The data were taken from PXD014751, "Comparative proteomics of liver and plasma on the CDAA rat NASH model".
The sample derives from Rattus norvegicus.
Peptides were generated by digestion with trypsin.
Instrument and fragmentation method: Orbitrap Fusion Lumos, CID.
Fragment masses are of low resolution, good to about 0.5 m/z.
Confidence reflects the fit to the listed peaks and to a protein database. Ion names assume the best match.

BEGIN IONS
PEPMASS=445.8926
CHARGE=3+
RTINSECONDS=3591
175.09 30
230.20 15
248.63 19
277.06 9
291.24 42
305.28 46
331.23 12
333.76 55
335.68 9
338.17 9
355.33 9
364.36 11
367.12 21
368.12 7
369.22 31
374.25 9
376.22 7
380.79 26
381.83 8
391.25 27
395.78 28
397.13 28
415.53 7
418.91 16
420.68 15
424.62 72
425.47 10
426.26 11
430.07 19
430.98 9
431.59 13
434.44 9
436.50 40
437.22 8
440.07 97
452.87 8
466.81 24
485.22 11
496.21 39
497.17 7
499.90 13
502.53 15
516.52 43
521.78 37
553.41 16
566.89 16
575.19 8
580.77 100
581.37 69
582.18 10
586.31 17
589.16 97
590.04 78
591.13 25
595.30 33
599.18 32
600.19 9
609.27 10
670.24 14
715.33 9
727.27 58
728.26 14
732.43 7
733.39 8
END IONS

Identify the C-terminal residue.
Arginine (R)

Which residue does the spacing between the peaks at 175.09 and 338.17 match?
Here the gap is 163.08, a match for tyrosine (Y) with its residue mass of 163.06.

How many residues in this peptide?
9 residues long.

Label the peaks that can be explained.
y1 +R 175.09 | y2 +Y 338.17 | y4 +NM[+15.9949] 599.18 | y5 +A 670.24 | y5^2+ 335.68 | y6 +G 727.27 | y6^2+ 364.36 | y7^2+ +L 420.68 | b1 +[+229.1629]-H 367.12 | b2 +E 496.21 | b2^2+ 248.63 | b3 +L 609.27 | b3^2+ 305.28 | b4^2+ +G 333.76 | b5^2+ +A 369.22 | b6^2+ +N 426.26 | b7^2+ +M[+15.9949] 499.90 | y3 or y8^2+ 485.22 | b8^2+ or a3 581.37 | parent-18^3+ 440.07 | b1 isotope 368.12 | b2 isotope 497.17 | y4 isotope 600.19 | y6 isotope 728.26

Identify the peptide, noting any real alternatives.
[+229.1629]-HELGANM[+15.9949]YR [firm, 99%]

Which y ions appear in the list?
y1, y2, y4, y5, y6 and y7.